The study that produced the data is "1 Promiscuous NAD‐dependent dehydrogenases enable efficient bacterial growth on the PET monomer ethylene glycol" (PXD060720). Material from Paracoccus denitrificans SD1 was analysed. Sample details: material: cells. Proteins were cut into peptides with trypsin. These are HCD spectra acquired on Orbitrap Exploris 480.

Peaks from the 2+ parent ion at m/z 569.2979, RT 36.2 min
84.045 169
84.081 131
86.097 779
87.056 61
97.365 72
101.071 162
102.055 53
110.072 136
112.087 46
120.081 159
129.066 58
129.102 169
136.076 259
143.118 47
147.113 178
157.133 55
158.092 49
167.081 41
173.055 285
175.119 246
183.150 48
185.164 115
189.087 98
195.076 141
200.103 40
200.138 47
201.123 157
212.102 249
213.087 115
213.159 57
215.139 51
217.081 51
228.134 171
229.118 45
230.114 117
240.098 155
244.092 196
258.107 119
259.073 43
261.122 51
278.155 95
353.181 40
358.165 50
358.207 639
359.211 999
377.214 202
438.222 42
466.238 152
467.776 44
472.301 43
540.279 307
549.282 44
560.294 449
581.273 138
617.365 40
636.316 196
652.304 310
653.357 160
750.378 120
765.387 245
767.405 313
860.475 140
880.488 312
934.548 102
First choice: QELNLYTTR
Match probability: 0.99
Modifications: none; Molecular formula: C49H80N14O17; Error: -1.2 ppm; Matched intensity: 40%; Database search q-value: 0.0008; Organism: Paracoccus denitrificans; Measured neutral mass: 1136.581 Da; Specificity: one end was not made by the enzyme; Stretches of unproven order: Q1-E2
Identified fragments:
84.045 169 immonium E-H2O
84.081 131 n/a
86.097 779 immonium L/I
87.056 61 immonium N
97.365 72 n/a
101.071 162 a1+
102.055 53 immonium E
110.072 136 n/a
112.087 46 immonium R-NH3
120.081 159 n/a
129.066 58 n/a
129.102 169 n/a
136.076 259 immonium Y
143.118 47 n/a
147.113 178 n/a
157.133 55 n/a
158.092 49 y1-NH3+
167.081 41 n/a
173.055 285 n/a
175.119 246 y1+
183.150 48 n/a
185.164 115 n/a
189.087 98 n/a
195.076 141 n/a
200.103 40 n/a
200.138 47 n/a
201.123 157 n/a
212.102 249 n/a
213.087 115 n/a
213.159 57 n/a
215.139 51 n/a
217.081 51 n/a
228.134 171 n/a
229.118 45 n/a
230.114 117 a2+
240.098 155 b2-H2O+
244.092 196 n/a
258.107 119 b2+
259.073 43 n/a
261.122 51 n/a
278.155 95 n/a
353.181 40 b3-H2O+
358.165 50 n/a
358.207 639 n/a
359.211 999 n/a
377.214 202 y3+
438.222 42 n/a
466.238 152 n/a
467.776 44 n/a
472.301 43 n/a
540.279 307 y4+
549.282 44 n/a
560.294 449 parent-H2O++
581.273 138 n/a
617.365 40 n/a
636.316 196 n/a
652.304 310 n/a
653.357 160 y5+
750.378 120 y6-NH3+
765.387 245 n/a
767.405 313 y6+
860.475 140 n/a
880.488 312 y7+
934.548 102 n/a